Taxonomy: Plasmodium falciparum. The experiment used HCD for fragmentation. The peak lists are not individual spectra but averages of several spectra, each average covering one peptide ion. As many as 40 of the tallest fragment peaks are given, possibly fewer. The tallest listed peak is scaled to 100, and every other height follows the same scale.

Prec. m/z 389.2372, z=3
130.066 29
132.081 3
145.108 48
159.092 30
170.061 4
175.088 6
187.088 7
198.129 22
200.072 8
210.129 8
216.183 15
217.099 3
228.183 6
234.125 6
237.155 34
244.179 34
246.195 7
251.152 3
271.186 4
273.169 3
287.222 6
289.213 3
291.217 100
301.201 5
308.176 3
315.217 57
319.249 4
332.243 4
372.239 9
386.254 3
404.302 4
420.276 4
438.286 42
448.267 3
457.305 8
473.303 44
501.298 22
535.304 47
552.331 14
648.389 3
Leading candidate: [iTRAQ4plex]-VAWINFK[iTRAQ4plex]
Confidence in the match: confident
Modified residues: an iTRAQ 4-plex tag on the N-terminus and an iTRAQ 4-plex tag on K7
Molecular formula: C52[13C]6H88N12[15N]2O11
Matched intensity: 70%
Cleavages seen: 6 of 6
Order taken from the database: none
Peaks accounted for: {"intact tag": 145.11, "Imm-W": 159.09, "a1": 216.18, "b1": 244.18, "a2": 287.22, "y1": 291.22, "b2": 315.22, "y2-H2O": 420.28, "y2": 438.29, "a3": 473.30, "b3": 501.30, "y3-NH3": 535.30, "y3": 552.33, "y4-NH3": 648.39}